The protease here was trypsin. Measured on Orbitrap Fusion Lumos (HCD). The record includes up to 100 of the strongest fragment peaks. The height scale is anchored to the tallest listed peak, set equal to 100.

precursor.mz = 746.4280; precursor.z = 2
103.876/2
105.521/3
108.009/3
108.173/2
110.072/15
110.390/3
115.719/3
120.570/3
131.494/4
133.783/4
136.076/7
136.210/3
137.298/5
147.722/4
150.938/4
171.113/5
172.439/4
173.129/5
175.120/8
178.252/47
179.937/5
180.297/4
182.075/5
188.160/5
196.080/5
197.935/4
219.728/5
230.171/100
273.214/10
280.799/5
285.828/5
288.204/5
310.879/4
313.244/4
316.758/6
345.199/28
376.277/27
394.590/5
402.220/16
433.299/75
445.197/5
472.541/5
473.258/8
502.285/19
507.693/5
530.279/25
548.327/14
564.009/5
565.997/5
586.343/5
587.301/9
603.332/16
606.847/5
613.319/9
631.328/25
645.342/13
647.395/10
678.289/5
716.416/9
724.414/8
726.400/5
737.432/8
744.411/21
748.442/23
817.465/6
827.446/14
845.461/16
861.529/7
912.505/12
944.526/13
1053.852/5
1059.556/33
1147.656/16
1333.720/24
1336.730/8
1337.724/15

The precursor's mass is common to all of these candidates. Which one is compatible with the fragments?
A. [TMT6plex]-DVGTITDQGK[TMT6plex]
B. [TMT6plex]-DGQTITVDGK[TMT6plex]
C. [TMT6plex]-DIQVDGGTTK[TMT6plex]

Best fit: B
b and y ions with a match: 5 for A, 15 for B and 4 for C.

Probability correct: 99%
What each peak is:
y1 376.277
y2 433.299
y3 548.327
y4 647.395
y5 748.442
y6 861.529
y9 1147.656
b1 345.199
b2 402.220
b3 530.279
b4 631.328
b5 744.411
b6 845.461
b7 944.526
b8 1059.556
b4-H2O 613.319
b5-H2O 726.400
b6-H2O 827.446
a3 502.285
a4 603.332
a5 716.416
a6 817.465
whole tag 230.171